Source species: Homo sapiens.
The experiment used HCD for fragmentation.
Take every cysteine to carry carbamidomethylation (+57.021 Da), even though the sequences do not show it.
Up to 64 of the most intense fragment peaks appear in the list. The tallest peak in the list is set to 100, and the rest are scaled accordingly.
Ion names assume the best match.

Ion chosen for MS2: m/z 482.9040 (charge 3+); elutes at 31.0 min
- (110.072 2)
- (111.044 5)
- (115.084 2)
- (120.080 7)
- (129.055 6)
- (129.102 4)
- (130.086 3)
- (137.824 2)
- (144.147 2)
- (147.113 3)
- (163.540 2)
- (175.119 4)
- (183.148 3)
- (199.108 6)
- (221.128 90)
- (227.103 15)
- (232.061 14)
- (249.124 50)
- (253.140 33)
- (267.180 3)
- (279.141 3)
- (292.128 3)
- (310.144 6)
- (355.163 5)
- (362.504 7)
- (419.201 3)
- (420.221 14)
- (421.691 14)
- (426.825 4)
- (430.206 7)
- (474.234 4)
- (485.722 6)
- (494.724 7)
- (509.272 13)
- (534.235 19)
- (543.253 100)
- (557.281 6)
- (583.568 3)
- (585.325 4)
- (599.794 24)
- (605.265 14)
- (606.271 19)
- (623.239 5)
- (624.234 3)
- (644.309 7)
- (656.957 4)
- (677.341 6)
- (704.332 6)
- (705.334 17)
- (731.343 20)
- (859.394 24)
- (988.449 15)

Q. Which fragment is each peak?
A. 110.072 H immonium, 120.080 F immonium, 175.119 y1, 199.108 internal PE-CO, 221.128 a2, 227.103 internal PE, 249.124 b2, 279.141 y5(2+), 355.163 internal PEQ, 362.504 y10(3+), 420.221 y4, 421.691 y8-NH3(2+), 430.206 y8(2+), 485.722 y9-H2O(2+), 494.724 y9(2+), 534.235 b10-NH3(2+), 543.253 y10(2+), 557.281 y5, 599.794 y11(2+), 644.309 y6, 731.343 y7, 859.394 y8, 988.449 y9

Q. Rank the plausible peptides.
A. TFLPEQSSHGTSR (confidence 0.99)